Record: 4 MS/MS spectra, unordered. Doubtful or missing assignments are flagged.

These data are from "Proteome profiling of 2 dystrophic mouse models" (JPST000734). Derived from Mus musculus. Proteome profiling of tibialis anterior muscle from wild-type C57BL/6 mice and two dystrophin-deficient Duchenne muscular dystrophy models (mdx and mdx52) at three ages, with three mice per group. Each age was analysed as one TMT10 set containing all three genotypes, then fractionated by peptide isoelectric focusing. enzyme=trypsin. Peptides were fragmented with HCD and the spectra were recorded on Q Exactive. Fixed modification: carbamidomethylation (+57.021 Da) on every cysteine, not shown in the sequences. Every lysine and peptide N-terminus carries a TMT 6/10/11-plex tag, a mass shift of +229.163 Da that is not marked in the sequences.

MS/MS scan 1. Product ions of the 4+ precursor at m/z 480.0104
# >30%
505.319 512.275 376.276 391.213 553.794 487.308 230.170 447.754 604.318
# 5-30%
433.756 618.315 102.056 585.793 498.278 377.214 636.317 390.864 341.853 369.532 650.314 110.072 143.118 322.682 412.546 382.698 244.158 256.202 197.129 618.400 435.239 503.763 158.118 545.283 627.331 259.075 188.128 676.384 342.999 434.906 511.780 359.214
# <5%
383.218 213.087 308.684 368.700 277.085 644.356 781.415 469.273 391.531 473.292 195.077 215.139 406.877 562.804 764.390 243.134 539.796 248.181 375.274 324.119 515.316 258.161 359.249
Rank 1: EREHLEM(+15.99)ELEK (prob. 99%)
Ions assigned:
  102.056 imm E
  110.072 imm H
  215.139 LE-CO internal
  230.170 cleaved tag
  243.134 LE internal
  244.158 y2-H2O(2+)
  258.161 b2(2+)
  259.075 EM(+15.99)-H2O internal
  277.085 EM(+15.99) internal
  322.682 b3(2+)
  341.853 b6(3+)
  359.214 b1
  359.249 y1-NH3
  376.276 y1
  382.698 b4-NH3(2+)
  390.864 b7(3+)
  391.213 b4(2+)
  447.754 b5(2+)
  487.308 y2-H2O
  503.763 b6-NH3(2+)
  505.319 y2
  512.275 b6(2+)
  515.316 b2
  585.793 b7(2+)
  618.400 y3
  627.331 b3-NH3
  644.356 b3
  650.314 b8(2+)
  764.390 b4-NH3
  781.415 b4

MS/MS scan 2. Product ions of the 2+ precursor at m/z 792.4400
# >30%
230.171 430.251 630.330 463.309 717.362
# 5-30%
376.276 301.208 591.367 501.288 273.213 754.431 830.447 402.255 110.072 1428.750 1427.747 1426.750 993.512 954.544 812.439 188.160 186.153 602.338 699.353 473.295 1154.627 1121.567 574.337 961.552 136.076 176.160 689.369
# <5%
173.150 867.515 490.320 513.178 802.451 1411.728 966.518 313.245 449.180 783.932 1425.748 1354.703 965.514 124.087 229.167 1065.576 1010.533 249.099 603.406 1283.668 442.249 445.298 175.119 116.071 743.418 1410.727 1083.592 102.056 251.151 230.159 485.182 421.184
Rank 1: AEAESLYQSK (prob. 99%)
Ions assigned:
  102.056 imm E
  136.076 imm Y
  230.171 cleaved tag
  273.213 a1
  301.208 b1
  376.276 y1
  402.255 a2
  430.251 b2
  445.298 y2-H2O
  463.309 y2
  473.295 a3
  501.288 b3
  574.337 y3-NH3
  591.367 y3
  602.338 a4
  630.330 b4
  689.369 a5
  699.353 b5-H2O
  717.362 b5
  754.431 y4
  783.932 precursor-NH3(2+)
  802.451 a6
  812.439 b6-H2O
  830.447 b6
  867.515 y5
  954.544 y6
  965.514 a7
  966.518 a7 isotope
  993.512 b7
  1065.576 y7-H2O
  1083.592 y7
  1121.567 b8
  1154.627 y8
  1283.668 y9

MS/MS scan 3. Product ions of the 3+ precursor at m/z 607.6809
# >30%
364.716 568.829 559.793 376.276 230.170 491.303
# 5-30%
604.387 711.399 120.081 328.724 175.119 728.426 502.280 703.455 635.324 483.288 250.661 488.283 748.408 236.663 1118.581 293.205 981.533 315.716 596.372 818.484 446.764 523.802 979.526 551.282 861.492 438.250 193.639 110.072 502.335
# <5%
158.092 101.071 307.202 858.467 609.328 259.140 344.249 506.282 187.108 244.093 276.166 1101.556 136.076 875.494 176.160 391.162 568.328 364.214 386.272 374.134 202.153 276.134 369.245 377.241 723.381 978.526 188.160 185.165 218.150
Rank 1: RNLDFQDVLDK (prob. 99%)
Ions assigned:
  101.071 imm Q
  120.081 imm F
  193.639 b1(2+)
  230.170 cleaved tag
  244.093 QD internal
  250.661 b2(2+)
  276.134 FQ internal
  307.202 b3(2+)
  364.716 b4(2+)
  376.276 y1
  386.272 b1
  391.162 DFQ internal
  438.250 b5(2+)
  483.288 b2-NH3
  491.303 y2
  502.280 b6(2+)
  551.282 b7-NH3(2+)
  559.793 b7(2+)
  596.372 b3-NH3
  604.387 y3
  609.328 b8(2+)
  703.455 y4
  711.399 b4-NH3
  723.381 b10(2+)
  728.426 b4
  818.484 y5
  858.467 b5-NH3
  875.494 b5
  1101.556 b7-NH3
  1118.581 b7

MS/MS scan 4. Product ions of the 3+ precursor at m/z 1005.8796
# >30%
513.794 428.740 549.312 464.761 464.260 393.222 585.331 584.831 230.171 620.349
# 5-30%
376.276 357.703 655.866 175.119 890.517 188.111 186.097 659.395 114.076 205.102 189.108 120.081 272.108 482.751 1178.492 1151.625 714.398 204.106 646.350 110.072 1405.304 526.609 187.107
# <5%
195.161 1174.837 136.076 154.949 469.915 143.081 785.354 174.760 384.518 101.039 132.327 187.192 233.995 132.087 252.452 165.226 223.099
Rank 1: EAAAAAAAAVAAAAAAAAAAEPYPASGTTK (prob. 60%)
Ions assigned:
  136.076 imm Y
  230.171 cleaved tag
  376.276 y1
  714.398 b6
  890.517 y7
  1151.625 y24(2+)